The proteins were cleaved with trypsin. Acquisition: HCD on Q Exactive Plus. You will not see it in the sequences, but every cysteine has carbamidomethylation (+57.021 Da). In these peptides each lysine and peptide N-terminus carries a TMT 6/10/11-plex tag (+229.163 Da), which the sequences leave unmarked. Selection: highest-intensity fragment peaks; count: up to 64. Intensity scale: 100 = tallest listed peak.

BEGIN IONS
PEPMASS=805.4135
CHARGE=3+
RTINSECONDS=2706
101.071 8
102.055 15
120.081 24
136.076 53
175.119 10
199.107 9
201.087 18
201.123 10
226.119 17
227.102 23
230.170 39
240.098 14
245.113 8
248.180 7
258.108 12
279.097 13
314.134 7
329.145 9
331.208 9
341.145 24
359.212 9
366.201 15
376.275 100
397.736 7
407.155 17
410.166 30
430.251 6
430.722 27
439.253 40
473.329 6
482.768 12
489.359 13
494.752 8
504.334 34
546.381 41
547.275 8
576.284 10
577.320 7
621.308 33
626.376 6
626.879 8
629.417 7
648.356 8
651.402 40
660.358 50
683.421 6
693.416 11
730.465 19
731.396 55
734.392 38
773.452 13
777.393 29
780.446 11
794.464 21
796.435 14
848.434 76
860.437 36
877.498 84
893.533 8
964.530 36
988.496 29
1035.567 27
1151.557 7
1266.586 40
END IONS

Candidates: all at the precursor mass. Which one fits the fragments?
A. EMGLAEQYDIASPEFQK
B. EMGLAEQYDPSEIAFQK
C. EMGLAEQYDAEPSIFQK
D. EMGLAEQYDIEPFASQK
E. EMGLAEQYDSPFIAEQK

A, namely EMGLAEQYDIASPEFQK.

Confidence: 0.99
Fragment assignments: 376.275 is y1, 504.334 is y2, 651.402 is y3, 780.446 is y4, 877.498 is y5, 439.253 is y5(2+), 964.530 is y6, 482.768 is y6(2+), 1035.567 is y7, 359.212 is b1, 547.275 is b3, 660.358 is b4, 731.396 is b5, 860.437 is b6, 988.496 is b7, 1151.557 is b8, 1266.586 is b9, 430.251 is y5-H2O(2+), 199.107 is internal PE-CO, 201.087 is internal AE, 227.102 is internal PE, 240.098 is internal EQ-H2O, 258.108 is internal EQ, 279.097 is internal YD, 314.134 is internal SPE, 329.145 is internal AEQ, 407.155 is internal QYD, 101.071 is Q immonium, 102.055 is E immonium, 120.081 is F immonium, 136.076 is Y immonium, 230.170 is whole tag